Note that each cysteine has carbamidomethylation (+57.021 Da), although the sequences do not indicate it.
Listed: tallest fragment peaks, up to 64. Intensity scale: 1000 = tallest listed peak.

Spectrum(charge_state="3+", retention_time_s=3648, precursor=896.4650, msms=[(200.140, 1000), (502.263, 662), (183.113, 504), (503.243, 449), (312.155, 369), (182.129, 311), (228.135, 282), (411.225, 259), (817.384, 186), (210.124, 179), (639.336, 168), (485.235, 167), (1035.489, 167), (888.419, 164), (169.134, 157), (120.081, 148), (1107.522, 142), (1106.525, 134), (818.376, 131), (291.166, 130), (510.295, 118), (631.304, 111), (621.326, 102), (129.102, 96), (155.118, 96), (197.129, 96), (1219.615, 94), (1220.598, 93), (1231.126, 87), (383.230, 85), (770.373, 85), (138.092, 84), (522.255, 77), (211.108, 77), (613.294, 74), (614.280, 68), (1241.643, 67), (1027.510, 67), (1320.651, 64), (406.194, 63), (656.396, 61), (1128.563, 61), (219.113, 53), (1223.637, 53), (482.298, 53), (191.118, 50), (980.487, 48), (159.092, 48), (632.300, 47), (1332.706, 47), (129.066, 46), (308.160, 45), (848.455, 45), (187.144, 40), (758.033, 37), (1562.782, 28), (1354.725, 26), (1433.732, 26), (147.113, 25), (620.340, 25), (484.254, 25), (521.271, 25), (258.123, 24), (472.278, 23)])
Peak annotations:
ion	m/z
y1 +K	147.113
y3 +GS	291.166
y5 +PN	502.263
y6 +E	631.304
y7 +W	817.384
y8 +A	888.419
y9 +F	1035.489
y10 +A	1106.525
y11 +I	1219.615
y12 +I	1332.706
y13 +T	1433.732
y14 +E	1562.782
b2 +QV	228.135
y1-H2O	129.102
y5-H2O	484.254
y5-NH3	485.235
y6-H2O	613.294
y6-NH3	614.280
b2-H2O	210.124
b2-NH3	211.108
b3-NH3	308.160
b5-H2O	521.271
b5-NH3	522.255
b6-H2O	620.340
b6-NH3	621.326
b8-H2O	848.455
a2	200.140
VP-CO internal	169.134
AF-CO internal	191.118
VP internal	197.129
AF internal	219.113
AW internal	258.123
PVD internal	312.155
VPVD internal	411.225
KETI internal	472.278
PVDVV internal	510.295
PVDVVE internal	639.336
imm. F	120.081
imm. W	159.092
y10 iso1	1107.522
Peptide candidates:
1. QVPVDVVEMKETIIAFAWEPNGSK (0.99)
Precursor mass error: +2.1 ppm | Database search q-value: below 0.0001 | Taxon: Homo sapiens | Neutral mass: 2686.373 Da | Residues the ladder does not order: Q1-V2, P3-K10, P20-N21, G22-S23

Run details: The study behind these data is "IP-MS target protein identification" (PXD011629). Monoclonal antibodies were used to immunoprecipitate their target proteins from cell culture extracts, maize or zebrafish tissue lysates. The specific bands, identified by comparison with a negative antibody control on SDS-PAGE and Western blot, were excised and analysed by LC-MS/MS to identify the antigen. Conditions of this sample: material: SDS-PAGE gel band of immunoprecipitate; treatment: immunoprecipitation with monoclonal antibody; extract: antibody pull-down, in-gel digest. The proteins were cleaved with trypsin. Peptides were fragmented with HCD.